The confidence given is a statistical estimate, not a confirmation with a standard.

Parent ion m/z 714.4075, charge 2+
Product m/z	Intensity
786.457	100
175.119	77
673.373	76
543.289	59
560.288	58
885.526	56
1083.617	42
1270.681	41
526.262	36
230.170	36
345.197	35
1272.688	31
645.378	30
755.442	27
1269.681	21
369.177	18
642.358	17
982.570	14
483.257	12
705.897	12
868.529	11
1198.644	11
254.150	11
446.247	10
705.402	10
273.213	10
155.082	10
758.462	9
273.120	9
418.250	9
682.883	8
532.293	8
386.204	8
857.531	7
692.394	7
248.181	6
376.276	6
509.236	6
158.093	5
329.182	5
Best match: (+229.16)-DTNILVPGVDR
Probability correct: 99%
Elemental formula: C59[13C]4H107N16[15N]O20; Calculated monoisotopic mass: 1426.7983 Da; Bonds covered: 8 of 10; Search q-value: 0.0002; Protein match: Carnosine dipeptidase 2, isoform A (Cndp2, Q8MT58); Location: 258-268
Marked peaks: int PG 155.082 | y1-NH3+ 158.093 | y1+ 175.119 | intact tag 230.170 | int VPG 254.150 | y2-NH3+ 273.120 | int TNI 329.182 | b1+ 345.197 | int PGVD 369.177 | a2+ 418.250 | b2+ 446.247 | y5-NH3+ 526.262 | a3+ 532.293 | y5+ 543.289 | b3+ 560.288 | y6+ 642.358 | a4+ 645.378 | b4+ 673.373 | p-H2O++ 705.402 | p-NH3++ 705.897 | y7+ 755.442 | a5+ 758.462 | b5+ 786.457 | a6+ 857.531 | y8+ 868.529 | b6+ 885.526 | b7+ 982.570 | y10+ 1083.617

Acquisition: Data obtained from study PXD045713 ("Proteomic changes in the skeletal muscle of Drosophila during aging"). Source organism: Drosophila melanogaster. The sample: run type: fraction series; strain: w1118; material: thorax (skeletal muscle), male; mixed conditions: age 1 week and 8 weeks; fraction: 13. Protease used: trypsin. Which instrument and fragmentation? Orbitrap Fusion and HCD.